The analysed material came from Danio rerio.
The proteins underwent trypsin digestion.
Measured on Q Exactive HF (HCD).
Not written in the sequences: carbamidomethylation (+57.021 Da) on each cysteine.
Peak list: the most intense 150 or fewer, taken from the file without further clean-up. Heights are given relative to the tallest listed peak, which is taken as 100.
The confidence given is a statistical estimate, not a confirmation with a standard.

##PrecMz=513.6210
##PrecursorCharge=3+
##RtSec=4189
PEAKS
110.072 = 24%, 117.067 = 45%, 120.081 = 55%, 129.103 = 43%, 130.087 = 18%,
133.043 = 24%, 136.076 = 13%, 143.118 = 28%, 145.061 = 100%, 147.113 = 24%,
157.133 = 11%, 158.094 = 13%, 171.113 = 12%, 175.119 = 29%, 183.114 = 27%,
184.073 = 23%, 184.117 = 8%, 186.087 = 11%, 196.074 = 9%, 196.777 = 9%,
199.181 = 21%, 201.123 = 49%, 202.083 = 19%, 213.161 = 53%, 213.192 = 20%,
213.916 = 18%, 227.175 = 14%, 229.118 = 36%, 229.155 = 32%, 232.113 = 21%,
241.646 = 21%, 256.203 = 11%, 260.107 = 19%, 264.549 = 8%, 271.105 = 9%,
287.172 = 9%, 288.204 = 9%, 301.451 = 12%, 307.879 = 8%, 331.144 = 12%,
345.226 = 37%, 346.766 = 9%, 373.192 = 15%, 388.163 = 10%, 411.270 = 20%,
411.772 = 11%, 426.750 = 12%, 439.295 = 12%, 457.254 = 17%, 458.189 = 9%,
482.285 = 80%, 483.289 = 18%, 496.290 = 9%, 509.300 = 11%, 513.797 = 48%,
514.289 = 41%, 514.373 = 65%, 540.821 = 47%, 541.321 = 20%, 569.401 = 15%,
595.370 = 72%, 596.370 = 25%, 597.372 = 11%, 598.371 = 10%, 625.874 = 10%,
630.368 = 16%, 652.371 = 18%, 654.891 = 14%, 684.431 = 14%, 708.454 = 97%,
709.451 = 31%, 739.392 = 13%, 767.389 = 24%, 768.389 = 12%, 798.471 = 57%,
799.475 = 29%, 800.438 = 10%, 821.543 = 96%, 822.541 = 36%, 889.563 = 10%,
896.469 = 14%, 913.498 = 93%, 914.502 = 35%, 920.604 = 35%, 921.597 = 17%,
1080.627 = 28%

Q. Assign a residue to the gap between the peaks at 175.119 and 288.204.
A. The separation is 113.085, consistent with leucine or isoleucine (L/I) at residue mass 113.084.

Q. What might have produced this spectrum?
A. SGSGGLCVLLLHGIR (0.99)

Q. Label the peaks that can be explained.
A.
175.12	y1
288.20	y2
345.23	y3
482.29	y4
241.65	y4^2
595.37	y5
708.45	y6
821.54	y7
411.27	y7^2
920.60	y8
1080.63	y9
540.82	y9^2
625.87	y11^2
145.06	b2
158.09	y1-17
271.11	b4-18
117.07	a2
143.12	int. GL-28
171.11	int. GL
184.07	int. GSG-18
199.18	int. LL-28
202.08	int. GSG
213.16	int. VL
227.18	int. LL
232.11	int. CV-28
260.11	int. CV
331.14	int. GLC
373.19	int. LCV
388.16	int. GGLC
110.07	imm H
133.04	imm C(cam)
411.77	y7^2 13C
483.29	y4 13C
541.32	y9^2 13C
596.37	y5 13C
597.37	y5 13C2
822.54	y7 13C